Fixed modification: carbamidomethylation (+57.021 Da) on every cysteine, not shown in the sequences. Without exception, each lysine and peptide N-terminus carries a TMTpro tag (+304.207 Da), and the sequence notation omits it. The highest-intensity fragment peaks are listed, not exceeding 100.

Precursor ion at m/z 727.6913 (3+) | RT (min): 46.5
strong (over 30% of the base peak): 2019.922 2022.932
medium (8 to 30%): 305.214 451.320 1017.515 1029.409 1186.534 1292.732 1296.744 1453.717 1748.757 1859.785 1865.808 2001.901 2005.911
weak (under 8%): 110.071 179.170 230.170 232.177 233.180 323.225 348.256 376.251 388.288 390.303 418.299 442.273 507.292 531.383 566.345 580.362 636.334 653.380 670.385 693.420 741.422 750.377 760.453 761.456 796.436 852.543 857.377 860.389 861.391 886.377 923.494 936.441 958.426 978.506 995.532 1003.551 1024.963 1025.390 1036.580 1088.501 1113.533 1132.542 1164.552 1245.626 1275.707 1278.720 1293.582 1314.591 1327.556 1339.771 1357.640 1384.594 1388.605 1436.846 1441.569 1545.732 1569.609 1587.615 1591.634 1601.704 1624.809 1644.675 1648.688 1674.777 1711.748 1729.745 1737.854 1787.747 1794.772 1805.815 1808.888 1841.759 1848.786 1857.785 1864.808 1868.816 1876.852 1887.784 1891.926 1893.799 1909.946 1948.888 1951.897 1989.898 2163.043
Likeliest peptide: AMENGEIDQASEEK with a sodium ion in place of a proton (+21.982 Da); the site is not settled [40%]
Measured neutral mass: 2180.052 Da
Assigned peaks:
305.21  cleaved tag
348.26  a1
376.25  b1
451.32  y1
507.29  b2
580.36  y2
636.33  b3
750.38  b4
796.44  y4
936.44  b6
978.51  y6-NH3
995.53  y6
1132.54  y7
1186.53  b8
1245.63  y8
1314.59  b9
1357.64  y9-NH3
1545.73  y11
1601.70  b12
1674.78  y12
1805.82  y13

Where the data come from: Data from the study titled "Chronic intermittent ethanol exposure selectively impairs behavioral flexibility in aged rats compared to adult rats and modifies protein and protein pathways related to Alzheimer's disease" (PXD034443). Taxonomy: Rattus norvegicus. Experimental condition: material: hippocampus; time: aged (70 weeks old at start); tmt mix: ethanol gavage and water gavage rats; fraction: 8. Proteolysis was carried out with trypsin. Instrument for these spectra: Q Exactive HF.